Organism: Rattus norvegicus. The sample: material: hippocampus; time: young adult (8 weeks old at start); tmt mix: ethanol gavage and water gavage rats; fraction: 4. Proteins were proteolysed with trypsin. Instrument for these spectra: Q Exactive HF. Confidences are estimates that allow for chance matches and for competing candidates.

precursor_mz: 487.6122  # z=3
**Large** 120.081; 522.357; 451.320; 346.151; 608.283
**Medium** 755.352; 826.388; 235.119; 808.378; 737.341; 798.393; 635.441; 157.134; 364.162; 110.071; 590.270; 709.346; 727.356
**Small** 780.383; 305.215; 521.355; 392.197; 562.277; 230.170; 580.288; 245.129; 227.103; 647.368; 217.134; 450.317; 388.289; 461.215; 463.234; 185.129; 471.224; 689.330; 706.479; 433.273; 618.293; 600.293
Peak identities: 110.071 (imm(H)), 120.081 (imm(F)), 157.134 (int. AL-CO), 185.129 (int. AL), 217.134 (int. PF-CO), 227.103 (int. PE), 235.119 (b2), 245.129 (int. PF), 305.215 (whole tag), 346.151 (b3-H2O), 364.162 (b3), 392.197 (int. PFF), 451.320 (y1), 461.215 (b4), 463.234 (int. PFFA), 471.224 (int. PEPF), 522.357 (y2), 580.288 (a5), 590.270 (b5-H2O), 608.283 (b5), 618.293 (int. PEPFF), 635.441 (y3), 689.330 (int. PEPFFA), 706.479 (y4), 727.356 (a6), 737.341 (b6-H2O), 755.352 (b6), 798.393 (a7), 808.378 (b7-H2O), 826.388 (b7)
Peptide candidates: {"HPEPFFALAK(tmtpro)": "99%"}
Mods: a TMTpro tag on K10
Elemental formula: C65[13C]7H106N14[15N]2O16
Theoretical neutral mass: 1459.8148 Da
Precursor mass error: -0.0 ppm
Bond coverage: 8 of 9
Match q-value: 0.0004
Observed mass: 1459.815 Da
Order taken from the database: H1-P2